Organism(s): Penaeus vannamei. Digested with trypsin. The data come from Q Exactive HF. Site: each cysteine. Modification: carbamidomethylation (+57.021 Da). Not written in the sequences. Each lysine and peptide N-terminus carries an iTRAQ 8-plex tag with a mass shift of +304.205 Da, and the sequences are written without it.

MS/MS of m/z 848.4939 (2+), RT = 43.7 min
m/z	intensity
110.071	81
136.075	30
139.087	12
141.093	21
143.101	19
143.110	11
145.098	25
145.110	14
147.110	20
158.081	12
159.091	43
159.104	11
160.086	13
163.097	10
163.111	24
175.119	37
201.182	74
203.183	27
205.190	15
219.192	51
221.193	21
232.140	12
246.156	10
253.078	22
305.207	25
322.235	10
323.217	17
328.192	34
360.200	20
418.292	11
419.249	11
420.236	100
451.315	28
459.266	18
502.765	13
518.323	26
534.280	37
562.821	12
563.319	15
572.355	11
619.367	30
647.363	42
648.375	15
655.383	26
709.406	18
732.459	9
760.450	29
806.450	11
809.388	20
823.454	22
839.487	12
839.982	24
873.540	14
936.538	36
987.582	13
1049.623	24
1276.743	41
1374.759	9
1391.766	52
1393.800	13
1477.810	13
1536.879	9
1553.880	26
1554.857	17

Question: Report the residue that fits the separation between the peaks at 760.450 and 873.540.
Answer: Taking the difference yields 113.090, in agreement with leucine or isoleucine (L/I), residue mass 113.084.

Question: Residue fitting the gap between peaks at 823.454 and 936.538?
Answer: The interval measures 113.084 and matches leucine or isoleucine (L/I), residue mass 113.084.

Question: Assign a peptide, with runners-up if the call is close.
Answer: DNLILNHLVQGR (99%)

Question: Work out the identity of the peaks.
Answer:
ion	m/z
Imm-H	110.071
y1	175.119
y2	232.140
y3	360.200
b1	420.236
y4	459.266
b2	534.280
b7++	562.821
b7++ iso1	563.319
y5	572.355
b8++	619.367
b3	647.363
y6	709.406
a4	732.459
b4	760.450
y7	823.454
parent-H2O++	839.487
parent-NH3++	839.982
b5	873.540
y8	936.538
b6	987.582
y9	1049.623
y11	1276.743